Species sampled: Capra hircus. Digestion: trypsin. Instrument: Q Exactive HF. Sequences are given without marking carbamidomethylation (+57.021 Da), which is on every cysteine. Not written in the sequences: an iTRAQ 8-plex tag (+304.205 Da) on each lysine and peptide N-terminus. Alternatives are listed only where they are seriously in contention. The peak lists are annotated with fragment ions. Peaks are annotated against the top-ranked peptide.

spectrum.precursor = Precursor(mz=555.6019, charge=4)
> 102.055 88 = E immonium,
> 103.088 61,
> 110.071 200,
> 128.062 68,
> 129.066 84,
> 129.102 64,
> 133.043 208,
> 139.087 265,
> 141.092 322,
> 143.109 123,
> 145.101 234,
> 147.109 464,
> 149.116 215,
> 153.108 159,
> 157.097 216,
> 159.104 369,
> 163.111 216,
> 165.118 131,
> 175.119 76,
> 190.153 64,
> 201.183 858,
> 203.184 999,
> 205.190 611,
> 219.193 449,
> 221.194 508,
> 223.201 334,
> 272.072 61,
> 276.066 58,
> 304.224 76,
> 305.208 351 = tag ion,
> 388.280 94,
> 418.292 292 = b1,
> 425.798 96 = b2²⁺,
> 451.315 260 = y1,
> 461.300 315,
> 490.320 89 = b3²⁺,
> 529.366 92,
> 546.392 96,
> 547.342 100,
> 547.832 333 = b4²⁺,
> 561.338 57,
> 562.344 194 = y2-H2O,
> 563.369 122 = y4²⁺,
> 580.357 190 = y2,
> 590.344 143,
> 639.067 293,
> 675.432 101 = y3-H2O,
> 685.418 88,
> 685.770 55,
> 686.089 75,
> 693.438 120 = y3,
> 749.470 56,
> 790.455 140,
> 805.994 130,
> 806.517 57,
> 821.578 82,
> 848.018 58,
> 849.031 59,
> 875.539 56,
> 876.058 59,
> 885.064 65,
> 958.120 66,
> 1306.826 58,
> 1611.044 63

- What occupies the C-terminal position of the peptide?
  Lysine, symbol K.

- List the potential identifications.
  LKEDKLEK, very strong